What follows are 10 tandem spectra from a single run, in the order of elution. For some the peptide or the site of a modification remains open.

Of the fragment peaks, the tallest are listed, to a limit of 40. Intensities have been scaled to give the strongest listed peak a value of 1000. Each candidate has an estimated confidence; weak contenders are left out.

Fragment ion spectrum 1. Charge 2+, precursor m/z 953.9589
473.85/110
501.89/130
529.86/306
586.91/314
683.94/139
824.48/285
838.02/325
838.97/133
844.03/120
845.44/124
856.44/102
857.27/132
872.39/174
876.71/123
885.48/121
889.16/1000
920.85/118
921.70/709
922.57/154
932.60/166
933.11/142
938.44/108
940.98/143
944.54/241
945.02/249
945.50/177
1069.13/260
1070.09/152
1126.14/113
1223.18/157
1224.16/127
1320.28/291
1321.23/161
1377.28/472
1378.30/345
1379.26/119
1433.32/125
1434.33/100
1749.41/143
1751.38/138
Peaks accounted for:
473.85	y4
1069.13	y11
1126.14	y12
1223.18	y13
1320.28	y14
1377.28	y15
529.86	b3
586.91	b4
683.94	b5
838.02	b7
1433.32	b14
933.11	b8-H2O
501.89	a3
944.54	p-H2O++
838.97	b7 isotope
1070.09	y11 isotope
1224.16	y13 isotope
1321.23	y14 isotope
1378.30	y15 isotope
1434.33	b14 isotope
Peptide call: [+229.1629]-GNEGPPGP[+15.9949]P[+15.9949]GPAGSP[+15.9949]GER (prob. 25%); or [+229.1629]-GNEGPP[+15.9949]GPP[+15.9949]GPAGSP[+15.9949]GER (prob. 5%)
The site of the modification is ambiguous.

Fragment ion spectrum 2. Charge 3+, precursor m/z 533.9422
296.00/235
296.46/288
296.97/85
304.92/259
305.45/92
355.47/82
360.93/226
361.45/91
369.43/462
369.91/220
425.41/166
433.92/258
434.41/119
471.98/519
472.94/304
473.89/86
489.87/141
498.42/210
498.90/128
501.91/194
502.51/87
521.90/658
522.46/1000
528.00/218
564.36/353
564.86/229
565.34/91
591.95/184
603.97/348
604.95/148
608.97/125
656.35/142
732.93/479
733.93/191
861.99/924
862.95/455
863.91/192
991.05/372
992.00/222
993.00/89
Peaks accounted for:
603.97	y5
732.93	y6
861.99	y7
991.05	y8
564.86	y9++
471.98	b2
608.97	b3
304.92	b3++
369.43	b4++
433.92	b5++
498.42	b6++
656.35	b9++
591.95	b3-NH3
528.00	p-H2O+++
604.95	y5 isotope
733.93	y6 isotope
862.95	y7 isotope
992.00	y8 isotope
Peptide call: K[+229.1629]NHEEEMNALR (prob. 75%); or [+229.1629]-KNHEEEMNALR (prob. 5%)
The site of the modification is ambiguous.

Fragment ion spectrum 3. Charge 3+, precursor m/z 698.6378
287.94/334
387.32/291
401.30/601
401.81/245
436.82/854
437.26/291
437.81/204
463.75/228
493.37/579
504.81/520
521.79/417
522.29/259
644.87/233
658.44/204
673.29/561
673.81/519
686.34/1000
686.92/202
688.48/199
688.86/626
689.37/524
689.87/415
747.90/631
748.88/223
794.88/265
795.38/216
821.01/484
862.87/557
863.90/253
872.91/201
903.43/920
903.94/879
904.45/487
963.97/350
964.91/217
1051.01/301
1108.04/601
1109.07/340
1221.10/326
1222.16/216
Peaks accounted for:
287.94	y2
747.90	y6
963.97	y8
1051.01	y9
1108.04	y10
1221.10	y11
794.88	y14++
504.81	b2
401.30	b4++
872.91	b5
436.82	b5++
493.37	b6++
521.79	b7++
673.29	b10++
903.43	b14++
748.88	y6 isotope
964.91	y8 isotope
1109.07	y10 isotope
1222.16	y11 isotope
Peptide call: [+229.1629]-C[+57.0215]DC[+57.0215]HALGSTN[+0.9840]GQC[+57.0215]DIR (prob. 98%)
PTMs: a TMT 6/10/11-plex tag on the N-terminus, carbamidomethylation on C1, carbamidomethylation on C3, deamidation on N10 and carbamidomethylation on C13; Taxon: Homo sapiens; Residues the ladder does not order: C1-D2, C3-H4, T9-N10, G11-D14, I15-R16

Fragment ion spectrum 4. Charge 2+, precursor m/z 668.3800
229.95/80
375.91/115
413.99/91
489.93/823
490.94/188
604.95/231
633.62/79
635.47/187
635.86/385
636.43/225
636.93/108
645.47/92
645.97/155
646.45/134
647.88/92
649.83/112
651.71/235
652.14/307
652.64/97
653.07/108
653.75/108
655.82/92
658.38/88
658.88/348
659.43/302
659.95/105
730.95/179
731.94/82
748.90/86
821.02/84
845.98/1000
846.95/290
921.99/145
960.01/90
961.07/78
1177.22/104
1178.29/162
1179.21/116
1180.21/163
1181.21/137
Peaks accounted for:
375.91	y1
489.93	y2
604.95	y3
821.02	y5
921.99	y6
413.99	b2
730.95	b5
845.98	b6
960.01	b7
658.88	p-H2O++
490.94	y2 isotope
731.94	b5 isotope
846.95	b6 isotope
Peptide call: [+229.1629]-ALTSEN[+0.9840]NK[+229.1629] (prob. 90%)
PTMs: a TMT 6/10/11-plex tag on the N-terminus, deamidation on N6 and a TMT 6/10/11-plex tag on K8; Taxon: Homo sapiens; Residues the ladder does not order: A1-L2, S4-E5

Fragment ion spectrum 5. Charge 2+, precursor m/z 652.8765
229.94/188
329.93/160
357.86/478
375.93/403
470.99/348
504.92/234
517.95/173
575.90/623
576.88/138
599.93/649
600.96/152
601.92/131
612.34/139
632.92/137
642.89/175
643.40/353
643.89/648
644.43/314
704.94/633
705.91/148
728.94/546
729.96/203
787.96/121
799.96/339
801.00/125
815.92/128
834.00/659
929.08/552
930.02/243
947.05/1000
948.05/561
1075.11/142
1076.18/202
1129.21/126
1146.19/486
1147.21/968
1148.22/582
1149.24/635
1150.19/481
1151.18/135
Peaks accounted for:
375.93	y1
504.92	y2
575.90	y3
704.94	y4
834.00	y5
947.05	y6
357.86	b1
470.99	b2
599.93	b3
728.94	b4
799.96	b5
929.08	b6
329.93	a1
643.89	p-H2O++
576.88	y3 isotope
600.96	b3 isotope
705.91	y4 isotope
729.96	b4 isotope
801.00	b5 isotope
930.02	b6 isotope
948.05	y6 isotope
Peptide call: [+229.1629]-QLQ[+0.9840]EAEK[+229.1629] (prob. 98%)
PTMs: a TMT 6/10/11-plex tag on the N-terminus, deamidation on Q3 and a TMT 6/10/11-plex tag on K7; Taxon: Homo sapiens; Residues the ladder does not order: none

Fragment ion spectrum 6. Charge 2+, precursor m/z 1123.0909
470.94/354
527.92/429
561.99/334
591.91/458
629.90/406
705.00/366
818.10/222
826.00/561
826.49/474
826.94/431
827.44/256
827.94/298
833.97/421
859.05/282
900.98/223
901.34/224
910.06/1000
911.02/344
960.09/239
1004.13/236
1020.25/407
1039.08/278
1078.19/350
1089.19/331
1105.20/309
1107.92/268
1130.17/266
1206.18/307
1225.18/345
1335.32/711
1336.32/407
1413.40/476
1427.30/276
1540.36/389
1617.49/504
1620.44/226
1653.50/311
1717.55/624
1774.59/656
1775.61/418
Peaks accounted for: nothing assigned
Peptide call: unidentified

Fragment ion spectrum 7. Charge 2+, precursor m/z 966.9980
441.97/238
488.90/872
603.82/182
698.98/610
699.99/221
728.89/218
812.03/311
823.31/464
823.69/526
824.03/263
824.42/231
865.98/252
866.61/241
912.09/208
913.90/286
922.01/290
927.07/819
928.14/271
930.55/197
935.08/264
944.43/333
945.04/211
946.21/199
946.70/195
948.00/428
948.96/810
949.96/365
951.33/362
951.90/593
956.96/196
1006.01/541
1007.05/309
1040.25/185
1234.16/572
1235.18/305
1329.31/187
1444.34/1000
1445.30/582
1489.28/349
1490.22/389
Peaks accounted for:
488.90	y4
603.82	y5
1006.01	y8
1234.16	y10
698.98	b4
812.03	b5
927.07	b6
1040.25	b7
1329.31	b9
1444.34	b10
699.99	b4 isotope
928.14	b6 isotope
1007.05	y8 isotope
1235.18	y10 isotope
1445.30	b10 isotope
Peptide call: [+229.1629]-IIQDIDLC[+57.0215]EN[+0.9840]SVQR (prob. 35%)

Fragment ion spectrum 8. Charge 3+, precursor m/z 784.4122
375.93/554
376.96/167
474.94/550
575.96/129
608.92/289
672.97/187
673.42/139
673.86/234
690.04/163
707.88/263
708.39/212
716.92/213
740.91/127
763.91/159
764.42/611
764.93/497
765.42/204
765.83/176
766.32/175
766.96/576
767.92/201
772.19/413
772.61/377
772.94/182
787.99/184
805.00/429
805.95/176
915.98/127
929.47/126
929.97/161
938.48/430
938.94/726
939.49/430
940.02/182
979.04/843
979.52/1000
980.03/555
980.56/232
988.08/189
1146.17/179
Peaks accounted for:
375.93	y1
474.94	y2
575.96	y3
673.86	b4
608.92	b9++
673.42	b10++
716.92	b11++
938.94	b15++
764.42	b12-H2O++
979.52	b16-H2O++
376.96	y1 isotope
Peptide call: [+229.1629]-ELDSLQTEAESLDN[+0.9840]TVK[+229.1629] (prob. 45%); or [+229.1629]-ELDSLQTEAESLDNTVK[+229.1629] at M+1 (prob. 15%); or [+229.1629]-ELDSLQ[+0.9840]TEAESLDNTVK[+229.1629] (prob. 10%)

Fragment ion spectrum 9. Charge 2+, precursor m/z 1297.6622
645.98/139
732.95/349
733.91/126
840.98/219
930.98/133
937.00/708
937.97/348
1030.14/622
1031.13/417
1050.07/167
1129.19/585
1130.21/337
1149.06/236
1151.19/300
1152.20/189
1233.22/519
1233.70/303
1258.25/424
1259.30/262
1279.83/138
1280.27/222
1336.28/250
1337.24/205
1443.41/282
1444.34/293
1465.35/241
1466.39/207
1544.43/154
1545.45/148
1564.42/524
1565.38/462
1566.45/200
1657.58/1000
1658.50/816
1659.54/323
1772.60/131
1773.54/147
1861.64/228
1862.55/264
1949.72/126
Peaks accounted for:
937.00	y8
1050.07	y9
1151.19	y10
1336.28	y12
1465.35	y13
1564.42	y14
1861.64	y17
645.98	b4
732.95	b5
1030.14	b8
1129.19	b9
1258.25	b10
1443.41	b12
1544.43	b13
1657.58	b14
1772.60	b15
733.91	b5 isotope
937.97	y8 isotope
1031.13	b8 isotope
1130.21	b9 isotope
1152.20	y10 isotope
1259.30	b10 isotope
1337.24	y12 isotope
1444.34	b12 isotope
1466.39	y13 isotope
1545.45	b13 isotope
1565.38	y14 isotope
1658.50	b14 isotope
1773.54	b15 isotope
1862.55	y17 isotope
Peptide call: [+229.1629]-IESSSPTVVEGQTLDLNC[+47.9847]VVAR (prob. 35%)

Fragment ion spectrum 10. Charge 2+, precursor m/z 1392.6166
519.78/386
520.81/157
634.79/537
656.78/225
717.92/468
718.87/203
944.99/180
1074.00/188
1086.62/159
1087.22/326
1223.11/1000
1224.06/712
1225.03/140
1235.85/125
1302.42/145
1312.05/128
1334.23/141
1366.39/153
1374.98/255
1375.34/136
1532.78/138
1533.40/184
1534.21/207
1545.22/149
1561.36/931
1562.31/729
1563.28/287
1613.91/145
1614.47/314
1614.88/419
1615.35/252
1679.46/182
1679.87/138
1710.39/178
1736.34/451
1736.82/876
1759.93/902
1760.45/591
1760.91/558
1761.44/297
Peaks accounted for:
519.78	y4
634.79	y5
1223.11	y10
1710.39	y14
717.92	b4
944.99	b6
1561.36	b11
1533.40	y13-NH3 or a11
520.81	y4 isotope
718.87	b4 isotope
1224.06	y10 isotope
1562.31	b11 isotope
Peptide call: [+229.1629]-NC[+57.0215]VDINEC[+57.0215]VLN[+0.9840]SLLC[+57.0215]DN[+0.9840]GQC[+57.0215]R (prob. 40%)

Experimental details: Taxon: Homo sapiens. Capsules decellularized, lysed in SDS, S-trap trypsin digestion, TMT 11-plex labeling, pH 9 reversed-phase step elution by ACN percentage, then low-pH C18 nanoLC on Orbitrap Fusion with MS3 reporter detection. Experimental condition: material: lens capsule; fraction: 17% acetonitrile elution step. Proteolysis was carried out with trypsin. Spectra were recorded on Orbitrap Fusion using CID fragmentation. Fragment tolerance: 0.5 m/z.